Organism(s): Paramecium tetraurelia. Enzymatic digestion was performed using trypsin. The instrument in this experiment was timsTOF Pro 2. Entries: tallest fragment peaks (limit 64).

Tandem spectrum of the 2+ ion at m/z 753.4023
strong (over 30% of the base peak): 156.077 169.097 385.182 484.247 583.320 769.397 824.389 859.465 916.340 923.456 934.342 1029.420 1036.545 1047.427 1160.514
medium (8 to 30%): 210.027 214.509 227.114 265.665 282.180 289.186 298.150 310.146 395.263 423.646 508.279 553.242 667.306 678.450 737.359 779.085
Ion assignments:
553.24: y5
737.36: y7 +AI
824.39: y8 +S
923.46: y9 +V
1036.55: y10 +I
859.47: y9-64
First choice: TSPAIIVSAISSGM(ox)R
Conf.: good
Could also be: -
PTMs: oxidation on M14; Formula: C63H112N18O22S; Theoretical neutral mass: 1504.7919 Da; Explained intensity: 23%; Backbone bonds with an ion: 5 of 14; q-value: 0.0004; Observed mass: 1504.790 Da; Residues the ladder does not order: T1-I5, A9-I10, S11-R15